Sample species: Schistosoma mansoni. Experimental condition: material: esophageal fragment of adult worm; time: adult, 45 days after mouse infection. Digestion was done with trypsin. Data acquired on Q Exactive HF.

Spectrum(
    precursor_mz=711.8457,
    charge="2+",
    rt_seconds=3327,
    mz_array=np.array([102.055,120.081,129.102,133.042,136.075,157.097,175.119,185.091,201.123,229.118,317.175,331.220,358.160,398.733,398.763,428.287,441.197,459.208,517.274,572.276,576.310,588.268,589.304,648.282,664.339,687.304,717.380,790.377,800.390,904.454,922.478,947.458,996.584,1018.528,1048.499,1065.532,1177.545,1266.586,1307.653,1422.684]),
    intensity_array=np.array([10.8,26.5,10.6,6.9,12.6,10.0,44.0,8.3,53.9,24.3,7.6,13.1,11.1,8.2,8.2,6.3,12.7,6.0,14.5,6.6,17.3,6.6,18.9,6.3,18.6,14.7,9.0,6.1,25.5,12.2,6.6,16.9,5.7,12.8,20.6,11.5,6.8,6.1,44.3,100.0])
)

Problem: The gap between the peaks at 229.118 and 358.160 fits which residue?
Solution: Taking the difference yields 129.042, in agreement with glutamate (E), residue mass 129.043.

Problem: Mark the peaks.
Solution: 175.12 y1, 331.22 y2, 589.30 y4, 1065.53 y8, 1307.65 y10, 229.12 b2, 358.16 b3, 459.21 b4, 572.28 y4-NH3, 687.30 y5-NH3, 800.39 y6-NH3, 947.46 y7-NH3, 1048.50 y8-NH3, 1177.55 y9-NH3, 441.20 b4-H2O, 588.27 b5-H2O, 201.12 a2, 1422.68 precursor, 102.06 E immonium, 120.08 F immonium

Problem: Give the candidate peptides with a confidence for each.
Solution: DLETFLDEERR [99%]

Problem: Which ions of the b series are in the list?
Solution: b2, b3 and b4.

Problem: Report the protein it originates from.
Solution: Paramyosin (P06198), residues 569 to 579 (not unique: other genes encoding it, 1).

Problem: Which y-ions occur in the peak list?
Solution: y1, y2, y4, y8 and y10.